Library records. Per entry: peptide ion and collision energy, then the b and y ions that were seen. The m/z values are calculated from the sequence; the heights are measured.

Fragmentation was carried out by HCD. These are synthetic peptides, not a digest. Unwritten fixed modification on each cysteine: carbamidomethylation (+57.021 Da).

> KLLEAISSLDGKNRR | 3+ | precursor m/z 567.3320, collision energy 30
175.119 / 22 y1, 242.186 / 9 b2, 315.693 / 25 y5^2, 355.270 / 4 b3, 445.263 / 3 y3
516.781 / 8 y9^2, 573.323 / 14 y10^2, 608.841 / 23 y11^2, 630.379 / 8 y5, 673.363 / 36 y12^2
729.905 / 100 y13^2, 786.447 / 69 y14^2, 1070.609 / 2 b10

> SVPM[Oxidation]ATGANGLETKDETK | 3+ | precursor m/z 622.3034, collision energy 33
147.113 / 100 y1, 187.108 / 53 b2, 248.160 / 86 y2, 361.190 / 19 y6^2, 377.203 / 31 y3
492.230 / 49 y4, 620.325 / 35 y5, 682.339 / 62 y13^2, 717.857 / 33 y14^2, 721.373 / 84 y6
850.415 / 65 y7, 1020.521 / 22 y9, 1363.670 / 38 y13

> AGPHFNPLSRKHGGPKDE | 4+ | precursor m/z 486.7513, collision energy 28
129.066 / 2 b2, 148.060 / 23 y1, 226.119 / 1 b3, 244.621 / 2 y4^2, 263.087 / 3 y2
312.648 / 3 b6^2, 361.174 / 7 b7^2, 363.178 / 4 b4, 370.172 / 5 y7^2, 370.860 / 1 y10^3
440.905 / 19 y12^3, 448.242 / 2 b12^3, 461.233 / 3 b9^2, 467.250 / 2 b13^3, 478.920 / 4 y13^3
486.257 / 100 b14^3, 488.235 / 4 y4, 510.246 / 2 b5, 512.270 / 1 y9^2, 518.608 / 3 b15^3
527.943 / 10 y14^3, 555.786 / 39 y10^2, 561.306 / 6 b16^3, 573.629 / 15 y15^3, 599.648 / 4 b17^3
602.278 / 7 y6, 603.331 / 6 b11^2, 605.980 / 13 y16^3, 612.328 / 9 y11^2, 624.289 / 11 b6
660.855 / 16 y12^2, 717.876 / 2 y13^2, 739.337 / 1 y7, 791.410 / 2 y14^2

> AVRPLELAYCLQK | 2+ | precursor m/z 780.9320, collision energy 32
147.113 / 100 y1, 275.171 / 31 y2, 327.214 / 42 b3, 425.761 / 31 b8^2, 507.293 / 30 b9^2
548.286 / 30 y4, 666.393 / 46 b6, 779.477 / 28 b7, 850.515 / 80 b8, 1013.578 / 93 b9
1173.609 / 83 b10, 1286.693 / 54 b11, 1414.751 / 49 b12

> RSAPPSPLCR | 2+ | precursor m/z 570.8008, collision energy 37
175.119 / 100 y1, 244.140 / 16 b2, 255.145 / 4 b5^2, 315.178 / 41 b3, 335.150 / 4 y2
365.189 / 12 y6^2, 412.230 / 7 b4, 413.716 / 50 y7^2, 545.286 / 32 y4, 596.315 / 83 b6
632.318 / 11 y5, 729.371 / 51 y6, 806.452 / 39 b8, 826.424 / 88 y7, 897.461 / 42 y8
966.483 / 22 b9, 984.493 / 68 y9